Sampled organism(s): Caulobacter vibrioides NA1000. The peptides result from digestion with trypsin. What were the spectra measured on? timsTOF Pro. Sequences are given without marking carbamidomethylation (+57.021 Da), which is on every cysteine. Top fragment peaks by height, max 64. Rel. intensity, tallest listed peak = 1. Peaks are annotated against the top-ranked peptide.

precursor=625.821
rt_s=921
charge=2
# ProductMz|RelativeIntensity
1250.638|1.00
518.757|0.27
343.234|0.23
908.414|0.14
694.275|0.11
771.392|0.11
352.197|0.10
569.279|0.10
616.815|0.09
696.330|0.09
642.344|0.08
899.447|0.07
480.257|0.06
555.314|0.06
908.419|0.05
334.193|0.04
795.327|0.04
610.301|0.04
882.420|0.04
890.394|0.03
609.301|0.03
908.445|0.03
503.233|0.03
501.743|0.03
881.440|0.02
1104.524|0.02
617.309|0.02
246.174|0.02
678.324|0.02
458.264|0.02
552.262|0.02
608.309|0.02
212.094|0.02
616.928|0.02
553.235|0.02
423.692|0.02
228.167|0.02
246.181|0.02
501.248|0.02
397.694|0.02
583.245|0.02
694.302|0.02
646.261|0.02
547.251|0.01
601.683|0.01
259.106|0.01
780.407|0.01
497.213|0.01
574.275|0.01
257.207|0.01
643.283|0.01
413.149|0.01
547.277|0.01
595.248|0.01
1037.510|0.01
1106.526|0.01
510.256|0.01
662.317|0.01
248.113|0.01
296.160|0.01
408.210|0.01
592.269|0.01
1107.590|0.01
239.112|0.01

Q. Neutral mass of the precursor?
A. First m/z − 1.00728, then × 2: 1249.627 Da.

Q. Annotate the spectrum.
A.
246.18  y(2) +VK
343.23  y(3) +P
458.26  y(4) +D
555.31  y(5) +P
642.34  y(6) +S
771.39  y(7) +E
899.45  y(8) +Q
518.76  y(9)²⁺ +H
569.28  y(10)²⁺ +T
352.20  b(3) +LTH
480.26  b(4) +Q
609.30  b(5) +E
696.33  b(6) +S
908.41  b(8) +PD
503.23  b(9)²⁺ +P
1104.52  b(10) +V
881.44  y(8)-H2O
882.42  y(8)-NH3
334.19  b(3)-H2O
592.27  b(5)-NH3
678.32  b(6)-H2O
890.39  b(8)-H2O
616.82  precursor-H2O²⁺
617.31  precursor-NH3²⁺
1250.64  precursor
239.11  int TH

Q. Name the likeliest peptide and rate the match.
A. LTHQESPDPVK
ID confidence: 0.99